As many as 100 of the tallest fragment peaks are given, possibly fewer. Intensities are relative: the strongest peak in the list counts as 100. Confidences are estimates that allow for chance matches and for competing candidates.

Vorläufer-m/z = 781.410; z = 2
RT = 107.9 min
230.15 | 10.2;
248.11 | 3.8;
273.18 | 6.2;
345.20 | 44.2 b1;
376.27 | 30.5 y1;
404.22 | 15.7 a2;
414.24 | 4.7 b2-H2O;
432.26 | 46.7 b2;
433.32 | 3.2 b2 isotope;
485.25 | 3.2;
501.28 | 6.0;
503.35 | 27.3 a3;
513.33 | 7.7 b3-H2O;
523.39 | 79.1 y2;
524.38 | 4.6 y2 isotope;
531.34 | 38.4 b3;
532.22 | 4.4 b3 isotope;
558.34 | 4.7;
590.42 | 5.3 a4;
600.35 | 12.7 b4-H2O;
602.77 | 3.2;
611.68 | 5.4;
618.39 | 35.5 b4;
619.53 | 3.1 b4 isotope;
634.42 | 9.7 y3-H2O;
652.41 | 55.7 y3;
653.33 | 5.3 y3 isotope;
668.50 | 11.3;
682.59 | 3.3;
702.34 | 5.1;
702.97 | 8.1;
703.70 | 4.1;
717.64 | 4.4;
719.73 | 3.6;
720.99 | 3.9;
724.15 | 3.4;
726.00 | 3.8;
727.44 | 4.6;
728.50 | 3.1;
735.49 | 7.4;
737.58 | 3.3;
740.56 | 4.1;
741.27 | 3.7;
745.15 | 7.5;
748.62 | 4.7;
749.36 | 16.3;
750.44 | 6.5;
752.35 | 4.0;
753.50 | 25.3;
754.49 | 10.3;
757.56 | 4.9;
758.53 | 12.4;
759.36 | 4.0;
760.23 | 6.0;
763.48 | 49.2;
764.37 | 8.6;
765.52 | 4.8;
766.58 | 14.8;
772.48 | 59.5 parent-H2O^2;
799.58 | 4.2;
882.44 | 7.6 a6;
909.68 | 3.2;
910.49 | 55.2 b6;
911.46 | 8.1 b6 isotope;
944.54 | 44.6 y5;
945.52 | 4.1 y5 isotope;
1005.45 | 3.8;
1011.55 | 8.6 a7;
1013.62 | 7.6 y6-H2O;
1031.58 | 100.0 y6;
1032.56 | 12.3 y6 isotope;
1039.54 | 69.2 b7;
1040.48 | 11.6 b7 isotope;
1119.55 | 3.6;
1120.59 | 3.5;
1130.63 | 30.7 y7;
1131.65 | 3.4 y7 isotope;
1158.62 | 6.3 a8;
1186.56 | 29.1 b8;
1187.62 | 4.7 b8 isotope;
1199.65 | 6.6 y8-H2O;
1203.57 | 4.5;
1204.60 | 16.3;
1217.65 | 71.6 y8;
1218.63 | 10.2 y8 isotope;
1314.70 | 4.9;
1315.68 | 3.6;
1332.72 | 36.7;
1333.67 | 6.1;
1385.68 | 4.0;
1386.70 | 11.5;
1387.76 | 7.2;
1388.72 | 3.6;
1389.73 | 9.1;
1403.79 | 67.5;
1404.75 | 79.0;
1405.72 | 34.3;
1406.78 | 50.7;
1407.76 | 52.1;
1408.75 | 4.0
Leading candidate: (tmt)-DSVSYEEFK(tmt) (0.99)
Chemical formula: C65[13C]8H110N12[15N]2O23; Theoretical neutral mass: 1560.8077 Da; Cleavages seen: 7 of 8; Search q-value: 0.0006; Organism: Mus musculus; Precursor neutral mass: 1560.805 Da; Stretches of unproven order: Y5-E6

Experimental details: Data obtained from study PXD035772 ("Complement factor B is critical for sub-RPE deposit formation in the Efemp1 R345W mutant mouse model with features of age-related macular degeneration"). Species: Mus musculus. The protein sample was treated with trypsin for digestion. Setup: Orbitrap Fusion Lumos, CID. The fragment scans are low resolution (about ±0.5 m/z).